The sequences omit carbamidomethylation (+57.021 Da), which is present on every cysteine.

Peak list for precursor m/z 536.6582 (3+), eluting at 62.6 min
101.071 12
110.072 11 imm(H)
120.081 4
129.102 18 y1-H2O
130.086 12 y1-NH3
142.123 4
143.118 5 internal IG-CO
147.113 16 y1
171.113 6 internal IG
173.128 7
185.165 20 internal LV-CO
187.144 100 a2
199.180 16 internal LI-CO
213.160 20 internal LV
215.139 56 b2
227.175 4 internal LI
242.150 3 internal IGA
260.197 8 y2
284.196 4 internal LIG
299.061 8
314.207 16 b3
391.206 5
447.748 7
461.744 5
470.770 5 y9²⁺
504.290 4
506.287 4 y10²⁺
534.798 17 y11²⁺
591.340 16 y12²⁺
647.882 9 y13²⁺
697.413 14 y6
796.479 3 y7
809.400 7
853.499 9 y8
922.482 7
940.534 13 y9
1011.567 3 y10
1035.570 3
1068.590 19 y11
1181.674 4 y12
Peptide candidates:
* TLVLIGASGVGRSHIK | very high, 99%
Mods: none; Elemental formula: C71H126N22O20; Error: +0.6 ppm; Bond coverage: 11 of 15; Species: Mus musculus; Measured neutral mass: 1606.953 Da; Order not fixed by the main ion series: T1-L2, G11-H14

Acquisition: Species sampled: Mus musculus. Conditions of this sample: fraction: SAX fraction pH 11. Enzymatic digestion was performed using trypsin. Peptides were fragmented with HCD.